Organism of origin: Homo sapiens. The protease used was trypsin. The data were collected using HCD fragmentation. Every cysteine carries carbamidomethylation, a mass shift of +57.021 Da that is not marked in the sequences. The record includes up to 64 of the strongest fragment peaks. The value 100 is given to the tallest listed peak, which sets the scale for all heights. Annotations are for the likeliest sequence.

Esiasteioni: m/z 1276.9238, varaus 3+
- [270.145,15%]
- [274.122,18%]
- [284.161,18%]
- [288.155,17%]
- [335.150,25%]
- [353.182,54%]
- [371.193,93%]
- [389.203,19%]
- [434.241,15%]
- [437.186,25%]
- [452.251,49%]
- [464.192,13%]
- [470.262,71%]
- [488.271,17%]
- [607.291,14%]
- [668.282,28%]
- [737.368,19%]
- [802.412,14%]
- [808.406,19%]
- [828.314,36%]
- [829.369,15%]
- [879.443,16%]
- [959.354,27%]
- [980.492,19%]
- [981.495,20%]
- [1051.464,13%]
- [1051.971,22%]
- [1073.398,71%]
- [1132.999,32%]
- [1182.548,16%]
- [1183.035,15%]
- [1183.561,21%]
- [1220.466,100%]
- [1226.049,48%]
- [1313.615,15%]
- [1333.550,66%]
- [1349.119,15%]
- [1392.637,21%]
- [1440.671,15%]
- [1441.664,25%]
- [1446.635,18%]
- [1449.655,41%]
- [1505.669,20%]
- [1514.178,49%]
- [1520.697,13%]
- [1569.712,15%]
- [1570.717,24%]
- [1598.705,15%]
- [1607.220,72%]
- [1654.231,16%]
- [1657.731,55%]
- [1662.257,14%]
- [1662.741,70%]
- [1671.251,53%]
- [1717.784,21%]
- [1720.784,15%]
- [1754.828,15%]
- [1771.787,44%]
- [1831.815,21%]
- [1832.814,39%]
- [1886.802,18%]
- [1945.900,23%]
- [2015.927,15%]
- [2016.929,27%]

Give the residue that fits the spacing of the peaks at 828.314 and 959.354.
A difference of 131.040 is observed; it matches methionine (M), residue mass 131.040.

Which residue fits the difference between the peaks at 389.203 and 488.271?
A difference of 99.068 is observed; it matches valine (V), residue mass 99.068.

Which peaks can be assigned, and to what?
y2 at 335.150 | y3 at 464.192 | y5 at 668.282 | y6 at 828.314 | y7 at 959.354 | y8 at 1073.398 | y9 at 1220.466 | y10 at 1333.550 | y11 at 1446.635 | y13 at 1657.731 | y13++ at 829.369 | y14 at 1771.787 | y15 at 1886.802 | y17++ at 1051.464 | y18++ at 1132.999 | y20++ at 1226.049 | y22++ at 1349.119 | y23++ at 1392.637 | y24++ at 1449.655 | y25++ at 1514.178 | y26++ at 1607.220 | y27++ at 1671.251 | y28++ at 1720.784 | b3 at 288.155 | b4 at 389.203 | b5 at 488.271 | b7 at 802.412 | y25-NH3++ at 1505.669 | y26-NH3++ at 1598.705 | y27-NH3++ at 1662.741 | b3-H2O at 270.145 | b4-H2O at 371.193 | b5-H2O at 470.262 | b21-NH3++ at 1183.561 | y17++ 13C at 1051.971

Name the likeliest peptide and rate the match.
SVTTVQWENSFVSVYSKDNPNLLFNMCGFECR
Confidence: 0.99

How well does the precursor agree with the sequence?
Calculation gives m/z 1276.9200, hence an error of +3.0 ppm.